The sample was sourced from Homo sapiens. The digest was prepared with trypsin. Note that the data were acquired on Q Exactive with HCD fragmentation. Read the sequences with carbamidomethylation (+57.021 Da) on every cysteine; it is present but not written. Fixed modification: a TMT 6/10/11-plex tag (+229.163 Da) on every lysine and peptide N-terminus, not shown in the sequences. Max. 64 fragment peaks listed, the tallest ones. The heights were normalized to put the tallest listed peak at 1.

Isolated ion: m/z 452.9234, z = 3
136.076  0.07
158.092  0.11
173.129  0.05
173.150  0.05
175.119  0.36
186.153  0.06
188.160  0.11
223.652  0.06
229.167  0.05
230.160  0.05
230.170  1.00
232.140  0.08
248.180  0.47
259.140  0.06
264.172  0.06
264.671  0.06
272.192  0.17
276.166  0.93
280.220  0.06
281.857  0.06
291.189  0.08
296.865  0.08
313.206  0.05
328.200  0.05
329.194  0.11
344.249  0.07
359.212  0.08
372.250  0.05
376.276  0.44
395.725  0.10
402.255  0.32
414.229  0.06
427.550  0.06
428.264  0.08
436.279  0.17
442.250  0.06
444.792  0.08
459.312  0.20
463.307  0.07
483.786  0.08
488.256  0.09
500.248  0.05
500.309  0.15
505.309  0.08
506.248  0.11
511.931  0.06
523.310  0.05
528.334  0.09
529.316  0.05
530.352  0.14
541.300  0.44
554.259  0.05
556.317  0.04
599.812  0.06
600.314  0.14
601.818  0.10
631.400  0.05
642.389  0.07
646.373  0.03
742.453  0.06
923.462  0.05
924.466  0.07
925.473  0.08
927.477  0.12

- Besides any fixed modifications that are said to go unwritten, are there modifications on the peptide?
  Modifications to report: none.

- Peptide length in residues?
  A total of 7 residues.

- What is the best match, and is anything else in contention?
  KTDYDTR
Est. probability: 90%

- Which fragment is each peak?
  {"y1+": 175.119, "y2+": 276.166, "y4+": 554.259, "b3++": 402.255, "b4++": 483.786, "b5++": 541.300, "y1-NH3+": 158.092, "y2-NH3+": 259.140, "immonium Y": 136.076, "tag ion": 230.170}

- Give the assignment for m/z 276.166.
  Identity of m/z 276.166: y2+ - the last 2 residues (TR), charge 1+.

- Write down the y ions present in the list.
  y1, y2 and y4.

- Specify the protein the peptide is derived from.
  E3 ubiquitin-protein ligase RBBP6 (RBBP6, Q7Z6E9), residues 1474 to 1480.

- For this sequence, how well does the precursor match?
  Calculated m/z: 452.9223; error: +2.4 ppm.